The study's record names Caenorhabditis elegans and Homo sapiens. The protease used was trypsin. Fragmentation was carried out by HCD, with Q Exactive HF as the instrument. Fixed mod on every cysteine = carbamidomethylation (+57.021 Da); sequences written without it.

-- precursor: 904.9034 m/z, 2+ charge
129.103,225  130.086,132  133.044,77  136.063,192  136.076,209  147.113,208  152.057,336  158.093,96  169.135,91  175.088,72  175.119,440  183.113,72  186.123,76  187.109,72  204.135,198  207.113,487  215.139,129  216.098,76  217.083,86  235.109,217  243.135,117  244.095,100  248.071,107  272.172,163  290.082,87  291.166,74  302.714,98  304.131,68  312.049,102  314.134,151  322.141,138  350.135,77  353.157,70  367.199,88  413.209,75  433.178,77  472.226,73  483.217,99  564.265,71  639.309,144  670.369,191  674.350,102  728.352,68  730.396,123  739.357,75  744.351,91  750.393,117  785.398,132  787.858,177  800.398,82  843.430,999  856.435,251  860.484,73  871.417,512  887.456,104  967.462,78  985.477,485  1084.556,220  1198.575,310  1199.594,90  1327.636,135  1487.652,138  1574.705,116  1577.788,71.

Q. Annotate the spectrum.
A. 147.113 = y1 +K | 204.135 = y2 +G | 367.199 = y3 +Y | 670.369 = y5 +RF | 785.398 = y6 +D | 856.435 = y7 +A | 985.477 = y8 +E | 1084.556 = y9 +V | 1327.636 = y11 +EN | 1487.652 = y12 +C | 1574.705 = y13 +S | 787.858 = y13^2 | 235.109 = b2 +SF | 322.141 = b3 +S | 129.103 = y1-H2O | 130.086 = y1-NH3 | 186.123 = y2-H2O | 187.109 = y2-NH3 | 967.462 = y8-H2O | 304.131 = b3-H2O | 207.113 = a2 | 133.044 = immonium C(cam) | 136.076 = immonium Y

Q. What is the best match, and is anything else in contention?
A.
#1 SFSCENVEADRFYGK, 99%

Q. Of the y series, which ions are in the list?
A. y1, y2, y3, y5, y6, y7, y8, y9, y11, y12 and y13.

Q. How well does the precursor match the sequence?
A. The calculated m/z equals 904.8991; accordingly, the error equals +4.8 ppm.

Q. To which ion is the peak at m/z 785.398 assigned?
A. The peak at m/z 785.398 comes from y6, that is, the last 6 residues (DRFYGK), charge 1+.

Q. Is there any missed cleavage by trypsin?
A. 1 found, after R11.